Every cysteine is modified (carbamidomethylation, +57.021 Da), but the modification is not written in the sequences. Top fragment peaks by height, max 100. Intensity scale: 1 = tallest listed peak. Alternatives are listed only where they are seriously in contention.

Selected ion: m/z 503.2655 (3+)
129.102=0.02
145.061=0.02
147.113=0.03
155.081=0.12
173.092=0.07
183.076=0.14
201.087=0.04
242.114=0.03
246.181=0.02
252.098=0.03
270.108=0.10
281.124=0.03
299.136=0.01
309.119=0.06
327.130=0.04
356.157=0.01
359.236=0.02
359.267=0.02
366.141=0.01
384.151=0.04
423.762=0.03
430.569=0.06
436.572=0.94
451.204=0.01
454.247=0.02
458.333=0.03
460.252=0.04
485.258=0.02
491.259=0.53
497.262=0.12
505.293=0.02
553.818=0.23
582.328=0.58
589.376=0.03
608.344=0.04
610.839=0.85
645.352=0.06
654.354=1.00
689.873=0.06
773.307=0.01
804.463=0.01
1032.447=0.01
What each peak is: 147.113 = y1, 246.181 = y2, 359.267 = y3, 458.333 = y4, 589.376 = y5, 359.236 = y6++, 423.762 = y7++, 505.293 = y8++, 553.818 = y9++, 582.328 = y10++, 610.839 = y11++, 654.354 = y12++, 436.572 = y12+++, 689.873 = y13++, 460.252 = y13+++, 201.087 = b2, 129.102 = y1-H2O, 645.352 = y12-H2O++, 183.076 = b2-H2O, 270.108 = b3-H2O, 327.130 = b4-H2O, 384.151 = b5-H2O, 773.307 = b8-H2O, 451.204 = b9-H2O++, 1032.447 = b10-H2O, 173.092 = a2, 497.262 = prec-H2O+++, 145.061 = internal SG, 155.081 = internal GP, 299.136 = internal SGGP
Suggested sequence: EASGGPYEKMVLVK (secure)
Calculated mass: 1506.7752 Da
Precursor error: -0.4 ppm
Cleavages seen: 13 of 13
Neutral mass: 1506.775 Da

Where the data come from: Recorded for this sample: run type: standard. Ions fragmented via HCD. No biological sample was used; the peptides were synthesised.